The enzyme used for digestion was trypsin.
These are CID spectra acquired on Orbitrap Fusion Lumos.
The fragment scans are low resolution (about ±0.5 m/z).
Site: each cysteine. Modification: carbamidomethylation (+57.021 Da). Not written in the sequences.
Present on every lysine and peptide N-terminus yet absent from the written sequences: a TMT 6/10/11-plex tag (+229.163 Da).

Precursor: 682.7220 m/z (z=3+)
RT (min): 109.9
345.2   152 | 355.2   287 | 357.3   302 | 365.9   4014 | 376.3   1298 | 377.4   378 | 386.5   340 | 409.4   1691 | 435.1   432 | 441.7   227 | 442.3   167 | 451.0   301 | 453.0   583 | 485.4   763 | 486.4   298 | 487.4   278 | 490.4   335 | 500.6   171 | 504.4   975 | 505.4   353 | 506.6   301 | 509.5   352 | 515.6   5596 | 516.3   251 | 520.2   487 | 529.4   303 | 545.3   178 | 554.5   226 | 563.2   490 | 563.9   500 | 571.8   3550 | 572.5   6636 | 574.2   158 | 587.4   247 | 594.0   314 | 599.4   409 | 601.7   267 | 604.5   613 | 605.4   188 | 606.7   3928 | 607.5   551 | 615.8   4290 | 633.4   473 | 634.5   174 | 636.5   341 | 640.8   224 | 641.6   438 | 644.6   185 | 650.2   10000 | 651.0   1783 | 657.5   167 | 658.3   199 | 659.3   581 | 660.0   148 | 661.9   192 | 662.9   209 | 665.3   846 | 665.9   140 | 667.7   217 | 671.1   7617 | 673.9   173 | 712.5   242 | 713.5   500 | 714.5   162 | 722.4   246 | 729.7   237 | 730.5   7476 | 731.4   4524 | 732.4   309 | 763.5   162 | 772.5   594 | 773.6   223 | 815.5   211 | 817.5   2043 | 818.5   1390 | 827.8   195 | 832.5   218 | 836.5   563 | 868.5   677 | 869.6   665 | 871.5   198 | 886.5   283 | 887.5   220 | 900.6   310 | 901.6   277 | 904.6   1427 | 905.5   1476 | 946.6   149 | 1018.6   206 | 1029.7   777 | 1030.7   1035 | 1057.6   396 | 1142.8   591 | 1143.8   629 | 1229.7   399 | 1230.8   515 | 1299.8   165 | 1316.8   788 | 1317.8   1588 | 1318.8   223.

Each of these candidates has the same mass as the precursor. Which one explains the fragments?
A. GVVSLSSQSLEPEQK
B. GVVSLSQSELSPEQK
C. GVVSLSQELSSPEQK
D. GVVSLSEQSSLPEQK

The peptide is GVVSLSQELSSPEQK (C). Matched b and y ions: 12 for A, 15 for B, 20 for C and 13 for D.

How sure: 0.99
Fragment ions: y1 376.3; y2 504.4; y3 633.4; y4 730.5; y4(2+) 365.9; y5 817.5; y5(2+) 409.4; y6 904.6; y7(2+) 509.5; b3 485.4; b7 900.6; b8 1029.7; b8(2+) 515.6; b9 1142.8; b9(2+) 571.8; b10 1229.7; b10(2+) 615.8; b11 1316.8; y4-H2O 712.5; y4-NH3 713.5; y6-H2O 886.5; b10-H2O(2+) 606.7; b11-H2O(2+) 650.2; y1 iso1 377.4; y2 iso1 505.4; y3 iso1 634.5; y4-NH3 iso1 714.5; y4 iso1 731.4; y5 iso1 818.5